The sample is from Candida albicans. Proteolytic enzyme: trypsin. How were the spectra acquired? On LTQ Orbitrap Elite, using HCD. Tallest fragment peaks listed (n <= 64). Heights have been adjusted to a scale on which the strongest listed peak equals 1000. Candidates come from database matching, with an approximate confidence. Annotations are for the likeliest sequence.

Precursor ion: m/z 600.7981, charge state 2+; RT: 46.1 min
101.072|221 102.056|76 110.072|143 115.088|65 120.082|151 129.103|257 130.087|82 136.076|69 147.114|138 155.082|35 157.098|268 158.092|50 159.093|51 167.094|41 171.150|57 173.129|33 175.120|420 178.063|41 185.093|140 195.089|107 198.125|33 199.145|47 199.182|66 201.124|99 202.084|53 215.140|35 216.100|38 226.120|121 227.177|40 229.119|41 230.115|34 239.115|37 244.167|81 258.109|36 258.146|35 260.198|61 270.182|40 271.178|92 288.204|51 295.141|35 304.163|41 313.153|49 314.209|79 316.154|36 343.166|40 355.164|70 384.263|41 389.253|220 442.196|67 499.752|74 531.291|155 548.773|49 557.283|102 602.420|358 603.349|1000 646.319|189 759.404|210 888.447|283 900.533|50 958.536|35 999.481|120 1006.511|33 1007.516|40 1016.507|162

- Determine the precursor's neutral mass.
  1199.582 Da, the result of (m/z minus 1.00728) times 2.

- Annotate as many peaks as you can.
  y1 (175.120) | y2 (304.163) | y4 (531.291) | y5 (646.319) | y6 (759.404) | y7 (888.447) | y8 (1016.507) | y9(2+) (557.283) | b2 (185.093) | b3 (313.153) | b4 (442.196) | y1-NH3 (158.092) | y8-NH3 (999.481) | y8-H2O(2+) (499.752) | y9-NH3(2+) (548.773) | b3-H2O (295.141) | a2 (157.098) | internal IDN (343.166) | internal PQE (355.164) | imm. Q (101.072) | imm. E (102.056)

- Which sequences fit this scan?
  SPQEIDNLER (confidence 99%)

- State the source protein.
  Vacuolar transporter chaperone complex subunit 4 (VTC4, Q59PH5), residues 336 to 345.

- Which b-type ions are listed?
  b2, b3 and b4.

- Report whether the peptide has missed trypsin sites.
  None were missed.